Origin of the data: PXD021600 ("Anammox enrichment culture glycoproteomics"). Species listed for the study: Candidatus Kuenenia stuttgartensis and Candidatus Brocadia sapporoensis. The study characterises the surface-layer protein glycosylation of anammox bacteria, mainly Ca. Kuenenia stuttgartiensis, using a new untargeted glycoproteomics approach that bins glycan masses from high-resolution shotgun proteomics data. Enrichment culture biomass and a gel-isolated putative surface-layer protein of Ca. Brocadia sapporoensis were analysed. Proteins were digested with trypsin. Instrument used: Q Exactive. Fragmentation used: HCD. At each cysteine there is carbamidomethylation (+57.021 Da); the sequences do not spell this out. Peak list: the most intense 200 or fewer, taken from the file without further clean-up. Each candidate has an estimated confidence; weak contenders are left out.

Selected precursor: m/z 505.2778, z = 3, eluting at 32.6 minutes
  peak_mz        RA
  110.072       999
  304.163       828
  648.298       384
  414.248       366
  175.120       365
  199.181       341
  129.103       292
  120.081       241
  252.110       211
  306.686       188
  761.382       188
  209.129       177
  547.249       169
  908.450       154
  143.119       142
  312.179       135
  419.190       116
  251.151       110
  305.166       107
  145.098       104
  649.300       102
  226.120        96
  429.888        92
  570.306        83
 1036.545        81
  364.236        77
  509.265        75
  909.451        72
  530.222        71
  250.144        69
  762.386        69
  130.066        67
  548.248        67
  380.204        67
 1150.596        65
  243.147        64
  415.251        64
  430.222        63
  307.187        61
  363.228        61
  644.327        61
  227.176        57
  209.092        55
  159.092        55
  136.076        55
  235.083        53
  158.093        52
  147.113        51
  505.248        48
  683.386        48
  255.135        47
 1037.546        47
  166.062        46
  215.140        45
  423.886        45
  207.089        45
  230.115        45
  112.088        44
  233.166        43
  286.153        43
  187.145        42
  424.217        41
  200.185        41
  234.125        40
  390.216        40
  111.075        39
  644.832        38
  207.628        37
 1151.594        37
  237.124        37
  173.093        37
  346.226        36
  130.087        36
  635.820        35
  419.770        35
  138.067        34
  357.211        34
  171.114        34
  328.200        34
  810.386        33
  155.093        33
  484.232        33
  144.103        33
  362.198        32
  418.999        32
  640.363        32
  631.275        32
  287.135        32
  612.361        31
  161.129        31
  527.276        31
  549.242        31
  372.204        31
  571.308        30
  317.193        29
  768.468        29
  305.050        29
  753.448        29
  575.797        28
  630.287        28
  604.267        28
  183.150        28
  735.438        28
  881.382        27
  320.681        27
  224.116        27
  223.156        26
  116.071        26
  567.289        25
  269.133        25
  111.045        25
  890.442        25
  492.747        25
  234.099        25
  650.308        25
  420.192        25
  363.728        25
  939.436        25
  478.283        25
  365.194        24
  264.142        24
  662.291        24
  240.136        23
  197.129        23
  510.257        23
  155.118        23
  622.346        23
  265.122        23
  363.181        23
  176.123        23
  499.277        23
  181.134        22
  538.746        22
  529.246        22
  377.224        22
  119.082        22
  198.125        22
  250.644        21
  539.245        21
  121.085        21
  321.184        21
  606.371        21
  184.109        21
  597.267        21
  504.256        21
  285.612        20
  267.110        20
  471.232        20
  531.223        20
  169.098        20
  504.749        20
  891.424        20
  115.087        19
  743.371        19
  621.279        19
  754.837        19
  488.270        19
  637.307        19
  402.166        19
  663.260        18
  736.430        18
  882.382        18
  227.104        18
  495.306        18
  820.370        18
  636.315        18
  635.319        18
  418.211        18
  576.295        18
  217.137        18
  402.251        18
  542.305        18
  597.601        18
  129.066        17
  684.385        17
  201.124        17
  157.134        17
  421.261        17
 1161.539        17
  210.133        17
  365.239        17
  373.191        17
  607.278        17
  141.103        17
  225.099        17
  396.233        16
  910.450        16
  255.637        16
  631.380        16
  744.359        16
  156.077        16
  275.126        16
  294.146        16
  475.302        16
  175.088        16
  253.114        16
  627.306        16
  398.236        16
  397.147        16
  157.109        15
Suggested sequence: LLHNKFLTQDER
How sure: 0.99
Competing matches: none in contention
Modified residues: none
Monoisotopic mass: 1512.8049 Da
Mass error: +4.4 ppm
Intensity explained: 57%
Bond coverage: 10 of 11
Protein match: Hydrazine synthase subunit alpha (kuste2861, Q1Q0T2)
Taxon: Kuenenia stuttgartiensis
Neutral mass: 1512.812 Da
Peak assignments: Imm-H = 110.072, Imm-H 13C = 111.075, Imm-R-NH3 = 112.088, Imm-F = 120.081, Imm-F 13C = 121.085, y1-H2O = 157.109, y1-NH3 = 158.093, y1 = 175.120, y1 13C = 176.123, int(LT-CO) = 187.145, int(LT-H2O) = 197.129, a2 = 199.181, a2 13C = 200.185, int(LT) = 215.140, int(LH-CO) = 223.156, int(HN-CO) = 224.116, b2 = 227.176, int(TQ) = 230.115, int(NK) = 243.147, int(LH) = 251.151, int(HN) = 252.110, int(HN) 13C = 253.114, y4-H2O^2 = 265.122, y2-H2O = 286.153, y2-NH3 = 287.135, y2 = 304.163, y2 13C = 305.166, b3-H2O = 346.226, b3 = 364.236, int(LHN) = 365.194, b3 13C = 365.239, b6^2 = 377.224, int(HNK) = 380.204, int(NKF) = 390.216, y3-NH3 = 402.166, y3 = 419.190, y3 13C = 420.192, y10^3 = 429.888, y10^3 13C = 430.222, b4 = 478.283, prec-H2O^3 = 499.277, int(HNKF) = 527.276, y4-NH3 = 530.222, y4-NH3 13C = 531.223, y4 = 547.249, y4 13C = 548.248, y9-NH3^2 = 567.289, y9^2 = 575.797, y9^2 13C = 576.295, b5 = 606.371, y5-H2O = 630.287, y5-NH3 = 631.275, y10-H2O^2 = 635.319, y10-NH3^2 = 635.820, y10^2 = 644.327, y10^2 13C = 644.832, y5 = 648.298, y5 13C = 649.300, y5 13C2 = 650.308, b6-H2O = 735.438, y6-H2O = 743.371, y6-NH3 = 744.359, b6 = 753.448, y6 = 761.382, y6 13C = 762.386, y7-H2O = 890.442, y7-NH3 = 891.424, y7 = 908.450, y7 13C = 909.451, y7 13C2 = 910.450, y8 = 1036.545, y8 13C = 1037.546, y9 = 1150.596, y9 13C = 1151.594